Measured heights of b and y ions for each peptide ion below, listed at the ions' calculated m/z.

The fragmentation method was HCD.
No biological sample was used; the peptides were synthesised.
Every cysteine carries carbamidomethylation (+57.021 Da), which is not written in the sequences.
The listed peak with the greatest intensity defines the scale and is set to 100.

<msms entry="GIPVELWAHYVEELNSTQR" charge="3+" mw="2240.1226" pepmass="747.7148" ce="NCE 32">
<mz_values>171.113 175.119 268.166 303.178 404.225 491.257 605.300 688.334 718.384 723.852 816.892 847.427 873.434 937.955 976.469 987.489 1036.016 1075.538 1238.601 1375.660 1446.697 1632.776</mz_values>
<intensity_values>20 18 5 4 18 27 72 40 43 20 34 43 27 100 89 49 66 81 64 31 16 11</intensity_values>
<assignment>"b2" "y1" "b3" "y2" "y3" "y4" "y5" "y11 2+" "y6" "y12 2+" "y13 2+" "y7" "y14 2+" "y15 2+" "y8" "y16 2+" "y17 2+" "y9" "y10" "y11" "y12" "y13"</assignment>
</msms>

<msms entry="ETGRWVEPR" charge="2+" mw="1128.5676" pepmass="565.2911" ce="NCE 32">
<mz_values>175.119 272.172 401.214 444.220 500.283 500.770 630.299 686.362 729.368 858.410 955.463</mz_values>
<intensity_values>9 100 4 5 4 14 1 9 7 59 2</intensity_values>
<assignment>"y1" "y2" "y3" "b4" "y4" "y8 2+" "b5" "y5" "b6" "b7" "b8"</assignment>
</msms>

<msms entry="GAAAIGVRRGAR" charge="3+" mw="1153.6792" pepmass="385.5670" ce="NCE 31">
<mz_values>129.066 175.119 200.103 230.143 246.156 271.140 303.178 308.194 386.238 426.762 442.780 459.279 478.299 513.818 549.336</mz_values>
<intensity_values>36 30 21 2 1 8 5 2 70 2 27 2 59 100 3</intensity_values>
<assignment>"b2" "y1" "b3" "y4 2+" "y2" "b4" "y3" "y5 2+" "y7 2+" "b9 2+" "y8 2+" "y4" "y9 2+" "y10 2+" "y11 2+"</assignment>
</msms>

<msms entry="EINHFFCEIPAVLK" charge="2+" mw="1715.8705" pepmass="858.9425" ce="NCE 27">
<mz_values>147.113 243.134 260.197 357.177 359.265 494.236 527.355 539.227 595.769 640.439 641.304 679.814 680.858 737.879 788.373 794.421 929.512 948.403 1076.581 1077.446 1190.530 1223.649 1358.620 1457.688</mz_values>
<intensity_values>29 5 62 10 24 29 100 10 10 14 38 10 33 38 14 10 19 14 57 24 81 48 14 10</intensity_values>
<assignment>"y1" "b2" "y2" "b3" "y3" "b4" "y5" "b8 2+" "b9 2+" "y6" "b5" "b11 2+" "y11 2+" "y12 2+" "b6" "y13 2+" "y8" "b7" "y9" "b8" "b9" "y10" "b11" "b12"</assignment>
</msms>